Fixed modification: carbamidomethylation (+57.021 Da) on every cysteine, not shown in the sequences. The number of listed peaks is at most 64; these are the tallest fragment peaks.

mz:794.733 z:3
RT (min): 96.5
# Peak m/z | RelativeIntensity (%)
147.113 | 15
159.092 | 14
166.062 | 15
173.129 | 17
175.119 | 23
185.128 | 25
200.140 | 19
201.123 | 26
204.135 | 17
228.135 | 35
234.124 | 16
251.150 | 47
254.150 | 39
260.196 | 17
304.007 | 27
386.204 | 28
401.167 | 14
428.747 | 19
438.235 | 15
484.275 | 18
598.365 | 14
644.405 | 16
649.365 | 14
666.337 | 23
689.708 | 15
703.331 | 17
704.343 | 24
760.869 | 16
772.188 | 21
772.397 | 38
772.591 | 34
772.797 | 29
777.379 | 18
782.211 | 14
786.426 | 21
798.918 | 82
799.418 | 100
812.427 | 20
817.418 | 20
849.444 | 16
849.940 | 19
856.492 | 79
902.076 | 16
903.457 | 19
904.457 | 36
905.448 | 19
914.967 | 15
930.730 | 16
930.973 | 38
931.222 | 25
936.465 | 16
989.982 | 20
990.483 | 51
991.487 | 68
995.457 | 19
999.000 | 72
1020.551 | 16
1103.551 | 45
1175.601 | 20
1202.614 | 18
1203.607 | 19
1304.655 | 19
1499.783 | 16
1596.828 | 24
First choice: ASLNPSDTPPSIVSEDFLHDLK, 0.90
Mods: none | Molecular formula: C105H164N26O37 | Calculated monoisotopic mass: 2381.1751 Da | Backbone bonds with an ion: 8 of 21 | Source protein: Alkylglycerone-phosphate synthase (AGPS, A0A3Q1NBU3) | Organism: Bos taurus | Precursor neutral mass: 2381.177 Da | Residues whose order the peaks leave open: A1-N4, P5-D7, P10-I12, S14-D20
Fragment matches: 799.42: y14^2+i | 798.92: y14^2 | 999.00: y18^2 | 990.48: y18-NH3^2 | 1103.55: y9 | 254.15: b3-H2O | 386.20: b4 | 1596.83: y14 | 989.98: y18-H2O^2 | 1203.61: y10+i | 849.94: y15^2+i | 1202.61: y10 | 484.28: int. PSIVS | 260.20: y2 | 1499.78: y13 | 849.44: y15^2 | 147.11: y1 | 401.17: int. PSDT

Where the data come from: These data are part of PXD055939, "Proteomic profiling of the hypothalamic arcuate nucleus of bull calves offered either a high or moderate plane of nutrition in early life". The specimen is from Bos taurus. Conditions of this sample: material: hypothalamic arcuate nucleus. The digesting enzyme was trypsin. Spectra from Q Exactive HF, fragmentation method HCD.